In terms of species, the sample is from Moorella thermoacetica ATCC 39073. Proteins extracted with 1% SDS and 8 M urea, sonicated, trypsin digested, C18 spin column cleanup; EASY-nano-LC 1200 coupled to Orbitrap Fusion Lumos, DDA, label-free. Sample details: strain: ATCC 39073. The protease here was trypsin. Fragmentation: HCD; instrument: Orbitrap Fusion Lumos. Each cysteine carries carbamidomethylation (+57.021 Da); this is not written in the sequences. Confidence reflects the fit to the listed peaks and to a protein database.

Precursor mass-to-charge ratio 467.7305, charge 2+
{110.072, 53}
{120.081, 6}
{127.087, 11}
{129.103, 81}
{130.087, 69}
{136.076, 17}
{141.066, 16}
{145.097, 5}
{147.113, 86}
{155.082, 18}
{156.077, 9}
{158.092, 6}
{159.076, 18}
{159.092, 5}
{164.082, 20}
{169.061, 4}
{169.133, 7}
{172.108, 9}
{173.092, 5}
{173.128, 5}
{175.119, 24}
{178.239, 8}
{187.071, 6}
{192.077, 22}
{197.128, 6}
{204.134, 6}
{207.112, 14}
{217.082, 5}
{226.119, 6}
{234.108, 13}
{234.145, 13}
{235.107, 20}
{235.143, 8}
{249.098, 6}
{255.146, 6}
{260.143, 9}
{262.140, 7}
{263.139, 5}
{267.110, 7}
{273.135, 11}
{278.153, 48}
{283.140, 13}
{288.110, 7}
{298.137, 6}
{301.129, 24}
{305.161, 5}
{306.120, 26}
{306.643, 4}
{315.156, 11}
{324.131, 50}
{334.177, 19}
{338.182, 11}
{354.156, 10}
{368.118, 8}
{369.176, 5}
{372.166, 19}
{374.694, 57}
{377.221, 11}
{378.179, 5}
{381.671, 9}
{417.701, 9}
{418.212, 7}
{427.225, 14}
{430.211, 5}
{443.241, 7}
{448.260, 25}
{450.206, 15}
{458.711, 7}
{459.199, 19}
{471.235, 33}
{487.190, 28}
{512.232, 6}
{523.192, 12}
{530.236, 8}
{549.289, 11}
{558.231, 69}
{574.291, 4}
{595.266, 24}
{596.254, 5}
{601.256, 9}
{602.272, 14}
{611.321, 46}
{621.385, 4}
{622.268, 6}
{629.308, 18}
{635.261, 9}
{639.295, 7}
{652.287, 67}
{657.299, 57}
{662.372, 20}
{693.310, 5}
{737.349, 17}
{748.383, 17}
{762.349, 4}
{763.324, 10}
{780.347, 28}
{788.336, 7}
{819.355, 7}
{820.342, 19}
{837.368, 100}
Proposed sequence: GEHYAVMK - highly likely
Modified residues: none
Chemical formula: C41H63N11O12S
Calculated mass: 933.4378 Da
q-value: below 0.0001
Matched peaks: 110.072 is immonium H | 129.103 is y1-18 | 130.087 is y1-17 | 136.076 is immonium Y | 147.113 is y1 | 159.076 is a2 | 169.061 is b2-18 | 187.071 is b2 | 260.143 is y2-18 | 278.153 is y2 | 306.120 is b3-18 | 324.131 is b3 | 334.177 is internal-YAV | 372.166 is internal-HYA | 374.694 is y6(2+) | 377.221 is y3 | 430.211 is y7-18(2+) | 448.260 is y4 | 459.199 is a4 | 471.235 is internal-HYAV | 487.190 is b4 | 530.236 is a5 | 558.231 is b5 | 611.321 is y5 | 629.308 is a6 | 639.295 is b6-18 | 657.299 is b6 | 748.383 is y6 | 788.336 is b7